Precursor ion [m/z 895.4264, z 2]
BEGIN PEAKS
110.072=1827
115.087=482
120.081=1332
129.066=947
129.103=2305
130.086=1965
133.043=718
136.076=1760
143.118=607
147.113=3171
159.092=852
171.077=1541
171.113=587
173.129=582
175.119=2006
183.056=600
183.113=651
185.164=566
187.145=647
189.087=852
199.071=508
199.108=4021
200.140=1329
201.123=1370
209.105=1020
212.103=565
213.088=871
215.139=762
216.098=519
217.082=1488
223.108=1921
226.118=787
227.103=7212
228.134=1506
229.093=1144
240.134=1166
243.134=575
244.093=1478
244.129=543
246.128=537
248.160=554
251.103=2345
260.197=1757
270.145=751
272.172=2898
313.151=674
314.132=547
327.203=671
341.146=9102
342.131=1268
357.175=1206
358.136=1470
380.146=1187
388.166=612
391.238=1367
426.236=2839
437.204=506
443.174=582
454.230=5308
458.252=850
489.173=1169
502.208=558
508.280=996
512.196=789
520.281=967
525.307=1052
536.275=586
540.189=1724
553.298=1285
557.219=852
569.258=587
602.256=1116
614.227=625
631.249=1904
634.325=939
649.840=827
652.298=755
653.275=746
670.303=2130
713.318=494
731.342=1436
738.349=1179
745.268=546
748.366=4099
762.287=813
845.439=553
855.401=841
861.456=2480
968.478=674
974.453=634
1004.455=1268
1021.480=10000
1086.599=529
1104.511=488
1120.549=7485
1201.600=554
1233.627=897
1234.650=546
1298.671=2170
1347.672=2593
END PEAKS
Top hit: TDPENLVC[Carbamidomethyl]INNEMIK, 99%
Mods: carbamidomethylation on C8; Monoisotopic mass: 1788.8386 Da; Matched intensity: 51%; Bond coverage: 13 of 14; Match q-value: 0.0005; Precursor neutral mass: 1788.838 Da; Residues the ladder does not order: T1-D2
Fragment ions: y1-H2O = 129.103, y1-NH3 = 130.086, immonium C(cam) = 133.043, y1 = 147.113, a2 = 189.087, b2-H2O = 199.071, b2 = 217.082, y2 = 260.197, b3 = 314.132, internal-NLV = 327.203, internal-PEN = 341.146, internal-DPE = 342.131, internal-ENL = 357.175, internal-NNE = 358.136, internal-C[Carbamidomethyl]IN = 388.166, y3 = 391.238, b4 = 443.174, internal-PENL = 454.230, internal-NNEM = 489.173, internal-C[Carbamidomethyl]INN = 502.208, y4 = 520.281, b5-NH3 = 540.189, internal-PENLV = 553.298, b5 = 557.219, y5 = 634.325, b6-H2O = 652.298, b6-NH3 = 653.275, b6 = 670.303, y6-NH3 = 731.342, y6 = 748.366, y7 = 861.456, y8-NH3 = 1004.455, y8 = 1021.480, y9 = 1120.549, y10 = 1233.627, y11 = 1347.672

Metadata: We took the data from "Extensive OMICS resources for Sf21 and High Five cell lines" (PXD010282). Species in the dataset: Spodoptera frugiperda and Trichoplusia ni. The peptides come from proteins digested with trypsin. Where isotope peaks gave a fragment's charge, it was converted to its singly charged m/z.